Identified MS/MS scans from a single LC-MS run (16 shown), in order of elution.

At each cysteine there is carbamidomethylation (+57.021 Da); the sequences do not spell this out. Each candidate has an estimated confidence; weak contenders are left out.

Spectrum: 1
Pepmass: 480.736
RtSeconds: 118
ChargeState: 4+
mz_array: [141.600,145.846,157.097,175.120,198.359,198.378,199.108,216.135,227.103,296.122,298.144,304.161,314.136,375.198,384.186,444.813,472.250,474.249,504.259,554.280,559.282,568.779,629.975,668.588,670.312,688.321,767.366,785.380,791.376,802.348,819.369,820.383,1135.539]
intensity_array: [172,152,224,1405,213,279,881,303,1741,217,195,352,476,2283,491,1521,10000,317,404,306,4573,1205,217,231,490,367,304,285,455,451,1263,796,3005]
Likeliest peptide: TSKPIGHNNGEPESPAER
Confidence in the match: 90%
Alternative assignments: nothing close
Calculated mass: 1918.9133 Da; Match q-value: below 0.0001; Precursor neutral mass: 1918.915 Da
Peak assignments: 175.120 y1 | 199.108 b4-NH3^2+ | 216.135 int SK | 227.103 int EP | 296.122 int PES-H2O | 304.161 y2 | 314.136 int PES | 375.198 y3 | 384.186 y7-H2O^2+ | 472.250 y4 | 559.282 y5 | 670.312 y6-H2O | 688.321 y6 | 767.366 y7-H2O | 785.380 y7 | 1135.539 b11

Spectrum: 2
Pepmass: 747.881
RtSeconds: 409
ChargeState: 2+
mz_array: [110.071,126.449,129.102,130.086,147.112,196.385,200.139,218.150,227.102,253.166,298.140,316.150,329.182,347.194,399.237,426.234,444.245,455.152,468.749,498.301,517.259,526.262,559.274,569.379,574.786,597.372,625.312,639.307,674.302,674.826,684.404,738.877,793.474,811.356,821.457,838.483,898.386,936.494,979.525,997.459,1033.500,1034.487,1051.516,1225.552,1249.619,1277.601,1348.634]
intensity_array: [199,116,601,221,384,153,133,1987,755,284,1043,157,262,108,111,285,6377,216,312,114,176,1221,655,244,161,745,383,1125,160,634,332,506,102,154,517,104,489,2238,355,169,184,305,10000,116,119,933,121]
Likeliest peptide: LREVVSHDDPEAK
Confidence in the match: 99%
Alternative assignments: nothing close
Calculated mass: 1493.7474 Da; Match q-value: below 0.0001; Precursor neutral mass: 1493.747 Da
Peak assignments: 110.071 Imm-H | 129.102 y1-H2O | 130.086 y1-NH3 | 147.112 y1 | 200.139 y2-H2O | 218.150 y2 | 227.102 int PE | 253.166 b2-NH3 | 298.140 int PEA | 329.182 y3-H2O | 347.194 y3 | 399.237 b3 | 426.234 y4-H2O | 444.245 y4 | 455.152 int SHDD | 468.749 b8^2+ | 498.301 b4 | 517.259 b9-H2O^2+ | 526.262 b9^2+ | 559.274 y5 | 569.379 a5 | 574.786 b10^2+ | 597.372 b5 | 639.307 b11^2+ | 674.302 y6 | 674.826 b12^2+ | 684.404 b6 | 738.877 precursor-H2O^2+ | 811.356 y7 | 821.457 b7 | 898.386 y8 | 936.494 b8 | 997.459 y9 | 1033.500 b9-H2O | 1034.487 b9-NH3 | 1051.516 b9 | 1225.552 y11 | 1249.619 a11 | 1277.601 b11 | 1348.634 b12

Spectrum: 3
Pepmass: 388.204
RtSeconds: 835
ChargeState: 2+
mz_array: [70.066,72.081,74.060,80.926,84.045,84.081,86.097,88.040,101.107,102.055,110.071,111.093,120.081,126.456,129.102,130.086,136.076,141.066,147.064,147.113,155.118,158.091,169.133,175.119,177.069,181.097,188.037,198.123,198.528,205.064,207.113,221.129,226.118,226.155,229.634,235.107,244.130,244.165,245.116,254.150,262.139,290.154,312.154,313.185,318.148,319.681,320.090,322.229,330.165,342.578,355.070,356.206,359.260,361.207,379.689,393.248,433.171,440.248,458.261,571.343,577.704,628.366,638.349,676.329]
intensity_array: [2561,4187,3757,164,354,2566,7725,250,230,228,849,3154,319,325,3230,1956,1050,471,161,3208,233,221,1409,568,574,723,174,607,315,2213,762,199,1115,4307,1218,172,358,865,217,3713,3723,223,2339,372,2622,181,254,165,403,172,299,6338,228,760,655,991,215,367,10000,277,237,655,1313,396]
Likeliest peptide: M[+15.9949]GLPVDK
Confidence in the match: 99%
Alternative assignments: nothing close
Calculated mass: 774.3946 Da; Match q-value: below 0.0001; Precursor neutral mass: 774.393 Da
Peak assignments: 70.066 Imm-P | 72.081 Imm-V | 84.081 Imm-K-NH3 | 86.097 Imm-L/I | 88.040 Imm-D | 101.107 Imm-K | 129.102 y1-H2O | 130.086 y1-NH3 | 141.066 b2-CH4SO | 147.113 y1 | 177.069 a2 | 205.064 b2 | 229.634 y4^2+ | 244.130 y2-H2O | 245.116 y2-NH3 | 254.150 b3-CH4SO | 262.139 y2 | 290.154 a3 | 312.154 int PVD | 318.148 b3 | 356.206 precursor-CH4SO^2+ | 361.207 y3 | 379.689 precursor-NH3^2+ | 440.248 y4-H2O | 458.261 y4 | 571.343 y5 | 628.366 y6

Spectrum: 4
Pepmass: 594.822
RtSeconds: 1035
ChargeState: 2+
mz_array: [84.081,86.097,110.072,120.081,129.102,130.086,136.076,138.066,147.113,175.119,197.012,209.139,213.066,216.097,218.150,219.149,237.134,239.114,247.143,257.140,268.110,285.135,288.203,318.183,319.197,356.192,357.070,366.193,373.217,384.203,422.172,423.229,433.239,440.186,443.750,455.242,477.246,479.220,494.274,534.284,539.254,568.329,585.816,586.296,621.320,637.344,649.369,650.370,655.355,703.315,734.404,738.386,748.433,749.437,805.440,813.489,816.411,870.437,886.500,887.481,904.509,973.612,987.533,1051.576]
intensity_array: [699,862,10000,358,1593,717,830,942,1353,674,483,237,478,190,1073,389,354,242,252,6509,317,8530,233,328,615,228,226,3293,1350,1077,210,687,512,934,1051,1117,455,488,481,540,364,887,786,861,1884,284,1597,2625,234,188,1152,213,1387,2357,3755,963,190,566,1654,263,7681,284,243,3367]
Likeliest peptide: HFSISLLSER
Confidence in the match: 90%
Alternative assignments: nothing close
Calculated mass: 1187.6299 Da; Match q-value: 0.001; Precursor neutral mass: 1187.629 Da
Peak assignments: 86.097 Imm-L/I | 110.072 Imm-H | 120.081 Imm-F | 175.119 y1 | 257.140 a2 | 285.135 b2 | 443.750 y8-H2O^2+ | 585.816 precursor-H2O^2+ | 886.500 y8-H2O | 887.481 y8-NH3 | 904.509 y8 | 1051.576 y9
Likely interfering peptide: NSTHVYIPTR, charge 2, m/z 594.31; its peaks: 373.217 y3 | 440.186 b4 | 539.254 b5 | 649.369 y5 | 748.433 y6

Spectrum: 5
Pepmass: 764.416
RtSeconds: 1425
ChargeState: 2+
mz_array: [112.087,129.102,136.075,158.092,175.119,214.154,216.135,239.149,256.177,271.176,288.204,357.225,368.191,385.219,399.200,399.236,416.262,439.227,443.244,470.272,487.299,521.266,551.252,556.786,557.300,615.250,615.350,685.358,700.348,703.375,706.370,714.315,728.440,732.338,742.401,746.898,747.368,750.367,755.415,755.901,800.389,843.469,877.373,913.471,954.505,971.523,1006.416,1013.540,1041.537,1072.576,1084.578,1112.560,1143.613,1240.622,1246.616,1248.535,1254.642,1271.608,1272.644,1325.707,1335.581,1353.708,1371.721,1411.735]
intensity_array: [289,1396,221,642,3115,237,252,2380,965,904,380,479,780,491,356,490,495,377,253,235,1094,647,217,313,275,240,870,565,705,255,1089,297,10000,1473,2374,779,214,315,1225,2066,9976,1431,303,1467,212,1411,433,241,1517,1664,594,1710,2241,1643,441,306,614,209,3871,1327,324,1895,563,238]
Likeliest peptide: VREATQDLQAQLR
Confidence in the match: 99%
Alternative assignments: nothing close
Calculated mass: 1526.8165 Da; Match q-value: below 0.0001; Precursor neutral mass: 1526.817 Da
Peak assignments: 112.087 Imm-R-NH3 | 158.092 y1-NH3 | 175.119 y1 | 239.149 b2-NH3 | 256.177 b2 | 271.176 y2-NH3 | 288.204 y2 | 357.225 a3 | 368.191 b3-NH3 | 385.219 b3 | 399.236 y3-NH3 | 416.262 y3 | 439.227 b4-NH3 | 470.272 y4-NH3 | 487.299 y4 | 521.266 b9^2+ | 556.786 b10^2+ | 557.300 b5 | 615.350 y5 | 685.358 b6 | 706.370 y12-NH3^2+ | 728.440 y6 | 755.415 precursor-H2O^2+ | 755.901 precursor-NH3^2+ | 800.389 b7 | 843.469 y7 | 913.471 b8 | 954.505 y8-NH3 | 971.523 y8 | 1013.540 a9 | 1041.537 b9 | 1072.576 y9 | 1084.578 a10 | 1112.560 b10 | 1143.613 y10 | 1240.622 b11 | 1254.642 y11-H2O | 1272.644 y11 | 1325.707 a12 | 1353.708 b12 | 1411.735 y12-NH3

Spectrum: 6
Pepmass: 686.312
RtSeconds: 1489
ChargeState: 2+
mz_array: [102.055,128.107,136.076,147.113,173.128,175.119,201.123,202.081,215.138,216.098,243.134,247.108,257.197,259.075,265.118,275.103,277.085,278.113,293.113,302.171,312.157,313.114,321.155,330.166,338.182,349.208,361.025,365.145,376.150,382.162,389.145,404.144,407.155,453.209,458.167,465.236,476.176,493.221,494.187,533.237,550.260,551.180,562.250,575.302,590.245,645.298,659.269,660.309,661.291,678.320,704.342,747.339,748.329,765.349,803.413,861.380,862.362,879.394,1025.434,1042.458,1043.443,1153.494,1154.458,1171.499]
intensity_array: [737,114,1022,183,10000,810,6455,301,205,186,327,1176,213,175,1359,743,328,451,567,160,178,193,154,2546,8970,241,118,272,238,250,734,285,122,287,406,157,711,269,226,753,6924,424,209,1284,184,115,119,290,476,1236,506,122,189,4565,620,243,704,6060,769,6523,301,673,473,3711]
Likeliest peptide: SLEYNSQPDYR
Confidence in the match: 99%
Alternative assignments: nothing close
Calculated mass: 1370.6103 Da; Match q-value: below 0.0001; Precursor neutral mass: 1370.609 Da
Peak assignments: 102.055 Imm-E | 136.076 Imm-Y | 173.128 a2 | 175.119 y1 | 201.123 b2 | 202.081 int NS | 215.138 int LE-CO | 216.098 int SQ | 243.134 int LE | 278.113 int YN | 302.171 a3 | 312.157 b3-H2O | 321.155 y2-NH3 | 330.166 b3 | 338.182 y2 | 365.145 int YNS | 376.150 int PDY | 389.145 int EYN-H2O | 407.155 int EYN | 453.209 y3 | 494.187 int EYNS | 533.237 y4-NH3 | 550.260 y4 | 590.245 b5-NH3 | 660.309 y5-H2O | 661.291 y5-NH3 | 678.320 y5 | 747.339 y6-H2O | 748.329 y6-NH3 | 765.349 y6 | 861.380 y7-H2O | 862.362 y7-NH3 | 879.394 y7 | 1025.434 y8-NH3 | 1042.458 y8 | 1153.494 y9-H2O | 1171.499 y9
Likely interfering peptide: EYEM[+15.9949]VEPETTK, charge 2, m/z 686.31; its peaks: 147.113 y1 | 293.113 b2 | 349.208 y3 | 575.302 y5 | 704.342 y6 | 803.413 y7

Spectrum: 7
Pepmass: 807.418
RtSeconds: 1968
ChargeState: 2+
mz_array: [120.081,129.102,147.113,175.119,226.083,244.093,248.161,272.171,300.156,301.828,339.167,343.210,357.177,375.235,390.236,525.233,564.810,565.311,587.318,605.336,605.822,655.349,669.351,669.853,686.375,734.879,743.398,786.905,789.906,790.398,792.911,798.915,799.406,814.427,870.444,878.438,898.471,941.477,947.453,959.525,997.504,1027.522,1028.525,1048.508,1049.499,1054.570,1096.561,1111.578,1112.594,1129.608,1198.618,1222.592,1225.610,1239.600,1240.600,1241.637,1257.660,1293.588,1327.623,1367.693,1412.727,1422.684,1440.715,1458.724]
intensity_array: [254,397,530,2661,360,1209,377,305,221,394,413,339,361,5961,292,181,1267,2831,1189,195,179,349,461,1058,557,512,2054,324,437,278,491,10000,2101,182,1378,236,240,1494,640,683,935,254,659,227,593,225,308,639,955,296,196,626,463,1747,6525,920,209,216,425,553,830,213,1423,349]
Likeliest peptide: ENLEGIAGSRPDSIR
Confidence in the match: 90%
Alternative assignments: nothing close
Calculated mass: 1612.8169 Da; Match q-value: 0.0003; Precursor neutral mass: 1612.821 Da
Peak assignments: 175.119 y1 | 226.083 b2-H2O | 244.093 b2 | 300.156 int LEG | 339.167 b3-H2O | 357.177 b3 | 375.235 y3 | 525.233 b5-H2O | 564.810 y11^2+ | 587.318 y5 | 870.444 y8-NH3 | 941.477 y9-NH3 | 1027.522 b10 | 1054.570 y10-NH3 | 1111.578 y11-NH3 | 1239.600 b12 | 1257.660 y12 | 1422.684 b14-NH3

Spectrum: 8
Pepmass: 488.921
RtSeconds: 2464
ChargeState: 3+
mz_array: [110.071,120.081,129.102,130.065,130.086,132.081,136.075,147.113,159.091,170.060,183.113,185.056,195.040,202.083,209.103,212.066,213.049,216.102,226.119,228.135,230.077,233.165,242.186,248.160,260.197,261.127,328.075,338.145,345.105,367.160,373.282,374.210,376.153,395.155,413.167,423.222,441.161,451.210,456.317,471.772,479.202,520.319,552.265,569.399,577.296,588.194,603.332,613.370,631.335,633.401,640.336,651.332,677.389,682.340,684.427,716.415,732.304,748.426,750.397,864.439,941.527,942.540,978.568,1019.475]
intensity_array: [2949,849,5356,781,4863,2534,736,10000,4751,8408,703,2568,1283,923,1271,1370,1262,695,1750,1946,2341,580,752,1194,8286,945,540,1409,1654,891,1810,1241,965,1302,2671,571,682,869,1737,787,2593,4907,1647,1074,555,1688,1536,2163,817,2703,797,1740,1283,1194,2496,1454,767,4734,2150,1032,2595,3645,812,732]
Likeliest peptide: WEAHPQIVEDLK
Confidence in the match: 90%
Alternative assignments: nothing close
Calculated mass: 1463.7409 Da; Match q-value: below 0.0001; Precursor neutral mass: 1463.741 Da
Peak assignments: 110.071 Imm-H | 129.102 y1-H2O | 130.086 y1-NH3 | 147.113 y1 | 159.091 Imm-W | 242.186 y2-H2O | 260.197 y2 | 338.145 int EAH | 603.332 y5 | 682.340 int PQIVED | 716.415 y6 | 732.304 b6-NH3 | 941.527 y8

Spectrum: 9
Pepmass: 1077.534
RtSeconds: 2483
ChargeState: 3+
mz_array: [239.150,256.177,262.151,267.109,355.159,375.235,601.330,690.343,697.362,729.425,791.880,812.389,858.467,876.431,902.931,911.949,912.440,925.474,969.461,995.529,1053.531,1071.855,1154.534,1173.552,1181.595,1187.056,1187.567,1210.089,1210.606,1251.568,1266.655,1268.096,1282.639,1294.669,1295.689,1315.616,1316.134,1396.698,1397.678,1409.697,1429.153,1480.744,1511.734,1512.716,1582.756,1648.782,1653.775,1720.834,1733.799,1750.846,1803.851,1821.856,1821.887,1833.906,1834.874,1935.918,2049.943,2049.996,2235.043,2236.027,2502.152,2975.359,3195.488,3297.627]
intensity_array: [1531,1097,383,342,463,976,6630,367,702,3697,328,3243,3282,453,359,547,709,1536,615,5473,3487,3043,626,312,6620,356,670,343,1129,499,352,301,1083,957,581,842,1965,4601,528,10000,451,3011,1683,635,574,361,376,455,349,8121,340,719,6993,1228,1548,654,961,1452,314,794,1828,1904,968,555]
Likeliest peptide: VRPSQEDLQQIDAPAADNTWHEKPELSR
Confidence in the match: 99%
Alternative assignments: nothing close
Calculated mass: 3229.5752 Da; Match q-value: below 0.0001; Precursor neutral mass: 3229.580 Da
Peak assignments: 239.150 b2-NH3 | 256.177 b2 | 262.151 y2 | 267.109 int HE | 355.159 int DAPA | 375.235 y3 | 601.330 y5 | 690.343 y11-NH3^2+ | 697.362 b6 | 729.425 y6 | 791.880 y13^2+ | 812.389 b7 | 858.467 y7 | 902.931 y16-NH3^2+ | 925.474 b8 | 995.529 y8 | 1053.531 b9 | 1071.855 precursor-NH3^3+ | 1181.595 b10 | 1187.056 b21^2+ | 1187.567 b21^2+ 13C | 1210.089 y21^2+ | 1251.568 b22^2+ | 1282.639 y10 | 1294.669 b11 | 1315.616 b23^2+ | 1396.698 y11 | 1409.697 b12 | 1480.744 b13 | 1511.734 y12 | 1582.756 y13 | 1653.775 y14 | 1733.799 y15-NH3 | 1750.846 y15 | 1803.851 y16-H2O | 1821.887 y16 | 1834.874 b17 | 2049.996 b19 | 2236.027 b20 | 2502.152 b22 | 2975.359 y26

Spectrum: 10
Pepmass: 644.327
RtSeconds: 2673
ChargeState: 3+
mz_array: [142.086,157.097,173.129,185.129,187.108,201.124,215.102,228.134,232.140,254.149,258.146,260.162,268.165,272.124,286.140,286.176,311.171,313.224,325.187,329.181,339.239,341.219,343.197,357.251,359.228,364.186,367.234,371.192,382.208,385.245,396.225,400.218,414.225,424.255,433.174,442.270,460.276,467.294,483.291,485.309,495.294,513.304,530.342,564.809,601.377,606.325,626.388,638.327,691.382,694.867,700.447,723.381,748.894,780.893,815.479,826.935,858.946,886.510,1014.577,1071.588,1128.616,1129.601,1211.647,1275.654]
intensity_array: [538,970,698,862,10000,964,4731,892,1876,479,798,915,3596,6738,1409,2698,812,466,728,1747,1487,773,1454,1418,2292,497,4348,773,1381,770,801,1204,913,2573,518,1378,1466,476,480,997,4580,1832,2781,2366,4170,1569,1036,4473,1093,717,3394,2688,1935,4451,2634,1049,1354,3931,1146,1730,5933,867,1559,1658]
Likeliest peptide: DVGVDGIM[+15.9949]GGQADVAGLKGR
Confidence in the match: 99%
Alternative assignments: nothing close
Calculated mass: 1929.9578 Da; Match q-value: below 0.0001; Precursor neutral mass: 1929.959 Da
Peak assignments: 157.097 int VG | 187.108 a2 | 215.102 b2 | 228.134 int VAG | 232.140 y2 | 272.124 b3 | 286.140 int DGI | 341.219 int VAGL | 343.197 a4 | 371.192 b4 | 433.174 int DGIM[+15.9949] | 530.342 y5 | 564.809 y12^2+ | 601.377 y6 | 606.325 y13-CH4SO^2+ | 638.327 y13^2+ | 691.382 y15-CH4SO^2+ | 694.867 y14^2+ | 700.447 y7 | 723.381 y15^2+ | 748.894 y16-CH4SO^2+ | 780.893 y16^2+ | 815.479 y8 | 826.935 y18-CH4SO^2+ | 858.946 y18^2+ | 886.510 y9 | 1014.577 y10 | 1071.588 y11 | 1128.616 y12 | 1211.647 y13-CH4SO | 1275.654 y13

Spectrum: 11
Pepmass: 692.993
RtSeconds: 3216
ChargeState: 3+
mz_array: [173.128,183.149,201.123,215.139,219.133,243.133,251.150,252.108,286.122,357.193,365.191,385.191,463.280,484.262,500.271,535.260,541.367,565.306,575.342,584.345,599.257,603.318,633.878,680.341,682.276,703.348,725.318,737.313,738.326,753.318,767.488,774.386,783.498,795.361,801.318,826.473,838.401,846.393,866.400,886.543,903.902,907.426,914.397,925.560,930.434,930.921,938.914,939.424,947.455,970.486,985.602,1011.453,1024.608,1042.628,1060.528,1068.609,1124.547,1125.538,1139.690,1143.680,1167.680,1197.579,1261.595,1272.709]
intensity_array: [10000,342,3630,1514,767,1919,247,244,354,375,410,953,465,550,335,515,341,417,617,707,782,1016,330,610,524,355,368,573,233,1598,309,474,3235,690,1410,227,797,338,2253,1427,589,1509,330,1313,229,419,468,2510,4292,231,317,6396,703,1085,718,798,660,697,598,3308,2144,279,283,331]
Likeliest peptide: SLADDSINHLPISDYM[+15.9949]NR
Confidence in the match: 90%
Alternative assignments: nothing close
Calculated mass: 2075.9582 Da; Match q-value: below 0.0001; Precursor neutral mass: 2075.957 Da
Peak assignments: 173.128 a2 | 201.123 b2 | 365.191 int INH | 535.260 y4-CH4SO | 599.257 y4 | 801.318 y6 | 914.397 y7 | 938.914 y16^2+ | 947.455 y8-CH4SO | 1011.453 y8 | 1124.547 y9 | 1261.595 y10

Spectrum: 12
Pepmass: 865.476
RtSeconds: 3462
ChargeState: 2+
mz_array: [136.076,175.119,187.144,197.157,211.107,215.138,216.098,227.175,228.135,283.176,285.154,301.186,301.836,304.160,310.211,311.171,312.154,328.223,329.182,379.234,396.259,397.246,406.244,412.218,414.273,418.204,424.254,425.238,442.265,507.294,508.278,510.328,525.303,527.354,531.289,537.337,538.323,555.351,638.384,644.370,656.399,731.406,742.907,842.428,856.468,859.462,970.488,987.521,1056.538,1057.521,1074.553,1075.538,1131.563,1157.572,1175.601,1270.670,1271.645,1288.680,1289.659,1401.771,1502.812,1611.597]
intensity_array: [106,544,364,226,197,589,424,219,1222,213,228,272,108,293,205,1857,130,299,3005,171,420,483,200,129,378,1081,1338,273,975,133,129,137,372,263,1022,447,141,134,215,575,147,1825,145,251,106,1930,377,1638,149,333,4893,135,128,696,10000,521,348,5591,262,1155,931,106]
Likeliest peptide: LNTLLTSQQSLLNER
Confidence in the match: 99%
Alternative assignments: nothing close
Calculated mass: 1728.9370 Da; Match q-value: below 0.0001; Precursor neutral mass: 1728.937 Da
Peak assignments: 175.119 y1 | 187.144 int TL-CO | 211.107 b2-NH3 | 215.138 int TL | 216.098 int NT | 227.175 int LL | 228.135 b2 | 301.186 a3 | 304.160 y2 | 310.211 int TLL-H2O | 311.171 b3-H2O | 312.154 b3-NH3 | 328.223 int TLL | 329.182 b3 | 414.273 a4 | 418.204 y3 | 424.254 b4-H2O | 425.238 b4-NH3 | 442.265 b4 | 527.354 a5 | 531.289 y4 | 537.337 b5-H2O | 538.323 b5-NH3 | 555.351 b5 | 638.384 b6-H2O | 644.370 y5 | 656.399 b6 | 731.406 y6 | 742.907 y13-H2O^2+ | 842.428 y7-NH3 | 856.468 precursor-H2O^2+ | 859.462 y7 | 970.488 y8-NH3 | 987.521 y8 | 1056.538 y9-H2O | 1057.521 y9-NH3 | 1074.553 y9 | 1175.601 y10 | 1270.670 y11-H2O | 1271.645 y11-NH3 | 1288.680 y11 | 1401.771 y12 | 1502.812 y13

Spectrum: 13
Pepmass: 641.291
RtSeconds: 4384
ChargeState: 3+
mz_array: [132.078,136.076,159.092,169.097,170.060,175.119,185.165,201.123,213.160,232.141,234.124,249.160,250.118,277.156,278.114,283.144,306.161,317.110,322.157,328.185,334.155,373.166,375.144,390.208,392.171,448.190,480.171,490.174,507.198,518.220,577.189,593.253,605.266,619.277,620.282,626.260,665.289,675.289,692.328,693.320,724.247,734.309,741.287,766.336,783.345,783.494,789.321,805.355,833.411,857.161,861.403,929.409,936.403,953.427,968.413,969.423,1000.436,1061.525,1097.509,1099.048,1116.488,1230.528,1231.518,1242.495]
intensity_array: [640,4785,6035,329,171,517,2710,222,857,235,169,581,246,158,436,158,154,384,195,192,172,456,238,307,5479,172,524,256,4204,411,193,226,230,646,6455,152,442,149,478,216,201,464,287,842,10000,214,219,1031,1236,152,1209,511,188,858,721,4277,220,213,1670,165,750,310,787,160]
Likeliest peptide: VIDSNYNFWYLDCGR
Confidence in the match: 99%
Alternative assignments: nothing close
Calculated mass: 1920.8465 Da; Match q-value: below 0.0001; Precursor neutral mass: 1920.851 Da
Peak assignments: 136.076 Imm-Y | 159.092 Imm-W | 175.119 y1 | 185.165 a2 | 213.160 b2 | 232.141 y2 | 249.160 int YL-CO | 250.118 int NY-CO | 277.156 int YL | 278.114 int NY | 306.161 int FW-CO | 317.110 int DSN | 328.185 b3 | 334.155 int FW | 375.144 y3-NH3 | 392.171 y3 | 480.171 int DSNY | 490.174 y4-NH3 | 507.198 y4 | 620.282 y5 | 692.328 b6 | 783.345 y6 | 789.321 y12-NH3^2+ | 936.403 b8-NH3 | 953.427 b8 | 969.423 y7 | 1116.488 y8 | 1230.528 y9

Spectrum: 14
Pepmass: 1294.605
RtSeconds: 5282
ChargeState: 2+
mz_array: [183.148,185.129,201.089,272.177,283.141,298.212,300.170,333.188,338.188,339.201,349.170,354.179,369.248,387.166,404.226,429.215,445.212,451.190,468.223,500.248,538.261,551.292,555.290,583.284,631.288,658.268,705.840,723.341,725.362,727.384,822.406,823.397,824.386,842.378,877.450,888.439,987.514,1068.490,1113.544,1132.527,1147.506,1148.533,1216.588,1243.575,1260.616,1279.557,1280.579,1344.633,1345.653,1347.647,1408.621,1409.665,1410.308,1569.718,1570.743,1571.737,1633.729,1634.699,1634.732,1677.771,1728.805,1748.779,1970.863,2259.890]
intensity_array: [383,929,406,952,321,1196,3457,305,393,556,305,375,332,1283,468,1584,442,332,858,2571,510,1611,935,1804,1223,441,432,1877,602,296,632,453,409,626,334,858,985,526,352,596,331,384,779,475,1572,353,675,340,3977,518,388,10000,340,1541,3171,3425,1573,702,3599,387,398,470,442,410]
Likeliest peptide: AILAGEGDDLPEGAFYM[+15.9949]VGDFASAR
Confidence in the match: 99%
Alternative assignments: nothing close
Calculated mass: 2587.1901 Da; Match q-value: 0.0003; Precursor neutral mass: 2587.195 Da
Peak assignments: 185.129 b2 | 298.212 b3 | 333.188 y3 | 369.248 b4 | 404.226 y4 | 551.292 y5 | 723.341 y7 | 822.406 y8 | 824.386 b9-H2O | 842.378 b9 | 1132.527 y10 | 1279.557 y11 | 1633.729 y15 | 1728.805 y16-H2O | 1748.779 b17-H2O

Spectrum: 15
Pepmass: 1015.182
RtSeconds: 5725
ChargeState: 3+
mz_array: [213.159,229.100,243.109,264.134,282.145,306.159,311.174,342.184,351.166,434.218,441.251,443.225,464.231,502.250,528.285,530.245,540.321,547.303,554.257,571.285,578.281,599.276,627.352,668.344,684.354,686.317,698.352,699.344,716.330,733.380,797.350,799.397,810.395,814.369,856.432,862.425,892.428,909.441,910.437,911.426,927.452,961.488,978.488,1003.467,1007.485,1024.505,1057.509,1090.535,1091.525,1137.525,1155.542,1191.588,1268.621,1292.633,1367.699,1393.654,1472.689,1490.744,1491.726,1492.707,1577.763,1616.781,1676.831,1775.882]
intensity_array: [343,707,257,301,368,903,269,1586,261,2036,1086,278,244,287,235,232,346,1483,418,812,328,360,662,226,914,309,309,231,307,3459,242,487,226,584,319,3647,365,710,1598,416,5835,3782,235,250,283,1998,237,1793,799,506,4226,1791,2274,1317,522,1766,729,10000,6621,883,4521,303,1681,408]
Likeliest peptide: LSQNQIDGAPMLVVSPTTTEVEWIQMR
Confidence in the match: 99%
Alternative assignments: nothing close
Calculated mass: 3042.5154 Da; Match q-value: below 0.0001; Precursor neutral mass: 3042.524 Da
Peak assignments: 213.159 int LV | 229.100 int PM | 243.109 int QN | 306.159 y2 | 311.174 b3-H2O | 342.184 int PML | 434.218 y3 | 441.251 int PMLV | 443.225 b4 | 528.285 int VEWI | 530.245 int PTTTE | 540.321 int PMLVV | 547.303 y4 | 554.257 b5-NH3 | 571.285 b5 | 627.352 int PMLVVS | 733.380 y5 | 799.397 b7 | 862.425 y6 | 909.441 b9-H2O | 910.437 b9-NH3 | 927.452 b9 | 961.488 y7 | 1007.485 b10-NH3 | 1024.505 b10 | 1090.535 y8 | 1137.525 b11-H2O | 1155.542 b11 | 1191.588 y9 | 1268.621 b12 | 1292.633 y10 | 1367.699 b13 | 1490.744 y12 | 1577.763 y13 | 1676.831 y14 | 1775.882 y15

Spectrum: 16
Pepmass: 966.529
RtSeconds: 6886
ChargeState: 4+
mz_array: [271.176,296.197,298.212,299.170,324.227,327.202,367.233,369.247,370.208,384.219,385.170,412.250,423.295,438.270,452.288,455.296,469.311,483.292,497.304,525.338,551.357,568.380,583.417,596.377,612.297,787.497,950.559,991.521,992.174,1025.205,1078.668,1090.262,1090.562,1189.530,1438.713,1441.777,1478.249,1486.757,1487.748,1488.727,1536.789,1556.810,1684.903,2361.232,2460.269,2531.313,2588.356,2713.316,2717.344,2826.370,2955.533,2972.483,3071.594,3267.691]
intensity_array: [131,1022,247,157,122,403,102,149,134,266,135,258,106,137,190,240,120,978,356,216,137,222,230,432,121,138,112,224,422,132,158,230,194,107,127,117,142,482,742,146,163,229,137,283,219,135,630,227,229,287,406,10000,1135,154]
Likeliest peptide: LAIAAGVPVVPGTEGAVETFEAVKDFTDKYGFPIIIK
Confidence in the match: 90%
Alternative assignments: nothing close
Calculated mass: 3862.0808 Da; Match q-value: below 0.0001; Precursor neutral mass: 3862.087 Da
Peak assignments: 296.197 int VPV | 298.212 b3 | 299.170 int AAGV | 324.227 int PII | 327.202 int AIAA | 369.247 b4 | 385.170 int PGTE | 469.311 a6 | 497.304 b6 | 568.380 a7 | 583.417 y5 | 596.377 b7 | 787.497 y7 | 950.559 y8 | 991.521 y27^3+ | 1078.668 y9 | 1441.777 y12 | 1478.249 y27-NH3^2+ | 1486.757 y27^2+ | 1556.810 y13 | 1684.903 y14 | 2361.232 y20 | 2460.269 y21 | 2531.313 y22 | 2588.356 y23 | 2717.344 y24 | 2955.533 y27-NH3 | 2972.483 y27 | 3071.594 y28 | 3267.691 y30

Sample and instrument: Taxonomy: Sordaria macrospora. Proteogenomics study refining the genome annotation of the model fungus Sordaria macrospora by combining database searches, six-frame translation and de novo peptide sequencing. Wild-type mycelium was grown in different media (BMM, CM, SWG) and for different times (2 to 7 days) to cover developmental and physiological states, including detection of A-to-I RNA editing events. Recorded for this sample: strain: R19027 (wild type); genotype: wild type; genome: PRJNA391581; material: mycelium; time: 7 days; medium: BMM liquid medium; method: trypsin digestion, pH 8. Peptides were generated by digestion with trypsin.